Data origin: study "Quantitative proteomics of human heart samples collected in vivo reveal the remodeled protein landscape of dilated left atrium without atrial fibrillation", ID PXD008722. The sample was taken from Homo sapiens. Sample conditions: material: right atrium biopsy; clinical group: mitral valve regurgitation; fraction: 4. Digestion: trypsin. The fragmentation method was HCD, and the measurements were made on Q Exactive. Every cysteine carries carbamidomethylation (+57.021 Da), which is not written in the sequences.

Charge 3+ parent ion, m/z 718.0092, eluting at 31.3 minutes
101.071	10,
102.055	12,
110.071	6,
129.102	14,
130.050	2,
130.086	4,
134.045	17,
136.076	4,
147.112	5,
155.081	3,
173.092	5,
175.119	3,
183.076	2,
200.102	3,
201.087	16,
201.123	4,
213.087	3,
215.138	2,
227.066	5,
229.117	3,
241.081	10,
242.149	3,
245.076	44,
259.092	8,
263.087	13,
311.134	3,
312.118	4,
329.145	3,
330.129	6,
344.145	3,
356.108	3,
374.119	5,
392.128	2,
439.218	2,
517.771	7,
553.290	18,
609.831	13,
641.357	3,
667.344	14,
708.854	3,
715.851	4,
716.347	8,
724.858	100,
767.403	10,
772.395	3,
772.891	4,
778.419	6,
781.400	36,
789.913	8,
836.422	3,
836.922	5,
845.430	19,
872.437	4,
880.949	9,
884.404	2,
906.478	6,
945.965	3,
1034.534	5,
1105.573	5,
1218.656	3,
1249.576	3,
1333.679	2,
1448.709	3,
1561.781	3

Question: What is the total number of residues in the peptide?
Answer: The peptide is 19 residues long.

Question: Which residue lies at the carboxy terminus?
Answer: D (aspartate).

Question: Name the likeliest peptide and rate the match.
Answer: {"KALQEAHQQALDDLQAEED": "99%"}

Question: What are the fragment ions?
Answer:
101.071	imm(Q)
102.055	imm(E)
110.071	imm(H)
134.045	y1
173.092	int(EA-CO)
183.076	int(EA-H2O)
200.102	int(QA)
201.087	int(EA)
201.123	int(LD-CO)
229.117	int(LD)
241.081	int(EE-H2O)
242.149	int(LQ)
245.076	y2-H2O
259.092	int(EE)
263.087	y2
311.134	int(QEA-H2O)
312.118	int(AEE-H2O)
329.145	int(QEA)
330.129	int(AEE)
344.145	int(LDD)
374.119	y3-H2O
392.128	y3
517.771	b9++
553.290	b10++
609.831	b11++
641.357	b6
667.344	b12++
715.851	b13-H2O++
716.347	b13-NH3++
724.858	b13++
772.395	b14-H2O++
772.891	b14-NH3++
778.419	b7
781.400	b14++
836.422	b15-H2O++
836.922	b15-NH3++
845.430	b15++
872.437	b16-NH3++
880.949	b16++
906.478	b8
1034.534	b9
1105.573	b10
1218.656	b11
1333.679	b12
1448.709	b13
1561.781	b14

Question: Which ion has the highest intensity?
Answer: m/z 724.858: b13++, the first 13 residues (KALQEAHQQALDD), charge 2+.

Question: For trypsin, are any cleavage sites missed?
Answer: Missed cleavages: 1; C-terminal to K1.

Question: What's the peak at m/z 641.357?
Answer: m/z 641.357, ion b6, the first 6 residues (KALQEA), charge 1+.

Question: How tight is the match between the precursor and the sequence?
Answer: That is an error of -1.0 ppm, since the calculated m/z is 718.0099.